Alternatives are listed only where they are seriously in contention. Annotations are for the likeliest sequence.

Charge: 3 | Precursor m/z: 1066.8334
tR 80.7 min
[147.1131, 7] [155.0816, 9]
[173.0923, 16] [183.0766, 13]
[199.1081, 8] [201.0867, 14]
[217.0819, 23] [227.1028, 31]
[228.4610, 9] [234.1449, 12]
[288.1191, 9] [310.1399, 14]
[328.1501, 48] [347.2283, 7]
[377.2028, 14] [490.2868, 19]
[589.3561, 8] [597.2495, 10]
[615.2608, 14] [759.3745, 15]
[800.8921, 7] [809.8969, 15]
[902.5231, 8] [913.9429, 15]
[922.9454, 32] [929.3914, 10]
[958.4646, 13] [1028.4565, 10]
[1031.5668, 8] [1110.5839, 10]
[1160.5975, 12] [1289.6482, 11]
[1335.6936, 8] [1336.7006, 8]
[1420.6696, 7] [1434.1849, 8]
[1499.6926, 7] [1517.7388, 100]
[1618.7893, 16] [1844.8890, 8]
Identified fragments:
y1: 147.1131
y2: 234.1449
y3: 347.2283
y15: 1335.6936
b2: 201.0867
b2-H2O: 183.0766
a2: 173.0923
y15 M+1: 1336.7006
Possible peptides: {"EAESCDCLQGFQLTHSLGGGTGSGMGTLLISK at M+1": "30%", "EAESCDCLQGFQ[Deamidated]LTHSLGGGTGSGMGTLLISK": "20%", "EAESCDCLQ[Deamidated]GFQLTHSLGGGTGSGMGTLLISK": "5%"}
Precursor neutral mass: 3197.478 Da (M+1 peak)

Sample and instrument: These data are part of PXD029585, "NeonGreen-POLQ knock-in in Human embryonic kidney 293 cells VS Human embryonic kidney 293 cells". Sample source (organism): Homo sapiens. Nuclear extracts (5 mg) immunoprecipitated with mNeonGreen-Trap magnetic agarose beads, on-bead trypsin/LysC digestion, C18 StageTip desalting; label-free nanoLC-MS/MS on Orbitrap Exploris 480. Experimental condition: strain: HEK-293T; material: nuclear extract; extract: mNeonGreen-Trap immunoprecipitation. The digestion used trypsin. Spectra were recorded on Orbitrap Exploris 480 using HCD fragmentation.